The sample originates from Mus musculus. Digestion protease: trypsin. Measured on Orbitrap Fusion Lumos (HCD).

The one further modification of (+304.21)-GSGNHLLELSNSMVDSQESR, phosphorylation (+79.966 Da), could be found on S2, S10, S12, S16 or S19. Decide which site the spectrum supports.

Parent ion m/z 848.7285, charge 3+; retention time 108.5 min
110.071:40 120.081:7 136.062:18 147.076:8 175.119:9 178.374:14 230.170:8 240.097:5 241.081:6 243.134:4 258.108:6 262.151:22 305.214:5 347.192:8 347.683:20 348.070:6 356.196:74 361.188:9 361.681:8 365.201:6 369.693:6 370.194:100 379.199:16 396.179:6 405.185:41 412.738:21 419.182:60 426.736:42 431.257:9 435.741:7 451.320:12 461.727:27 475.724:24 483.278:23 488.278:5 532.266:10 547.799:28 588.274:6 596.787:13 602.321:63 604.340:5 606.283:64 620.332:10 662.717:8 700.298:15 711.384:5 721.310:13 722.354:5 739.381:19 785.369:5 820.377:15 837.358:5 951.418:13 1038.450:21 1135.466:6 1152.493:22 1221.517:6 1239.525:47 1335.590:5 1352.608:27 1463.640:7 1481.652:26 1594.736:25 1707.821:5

S2 carries the modification: (+304.21)-GS(+79.97)GNHLLELSNSMVDSQESR. S2 fits b(5)++ at 419.182, y(11)+ at 1239.525 and y(12)+ at 1352.608; the alternative, S10, fails to. Ion(s) b(5)++ at 419.182, y(11)+ at 1239.525 and y(12)+ at 1352.608: match for S2, no match for S12. When tested against b(5)++ at 419.182, y(5)+ at 606.283 and y(11)+ at 1239.525, the placement at S2 holds and the placement at S16 does not.

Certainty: very high, 99%
Assignments: 110.071 is imm. H, 175.119 is y(1)+, 240.097 is int(QE-H2O), 243.134 is int(LE), 258.108 is int(QE), 262.151 is y(2)+, 305.214 is whole tag, 370.194 is b(5)-H3PO4++, 419.182 is b(5)++, 426.736 is b(6)-H3PO4++, 431.257 is b(2)-H3PO4+, 475.724 is b(6)++, 483.278 is b(7)-H3PO4++, 488.278 is b(3)-H3PO4+, 532.266 is b(7)++, 547.799 is b(8)-H3PO4++, 588.274 is y(5)-H2O+, 596.787 is b(8)++, 602.321 is b(4)-H3PO4+, 604.340 is b(9)-H3PO4++, 606.283 is y(5)+, 700.298 is b(4)+, 721.310 is y(6)+, 739.381 is b(5)-H3PO4+, 820.377 is y(7)+, 837.358 is b(5)+, 951.418 is y(8)+, 1038.450 is y(9)+, 1135.466 is y(10)-NH3+, 1152.493 is y(10)+, 1221.517 is y(11)-H2O+, 1239.525 is y(11)+, 1335.590 is y(12)-NH3+, 1352.608 is y(12)+, 1463.640 is y(13)-H2O+, 1481.652 is y(13)+, 1594.736 is y(14)+, 1707.821 is y(15)+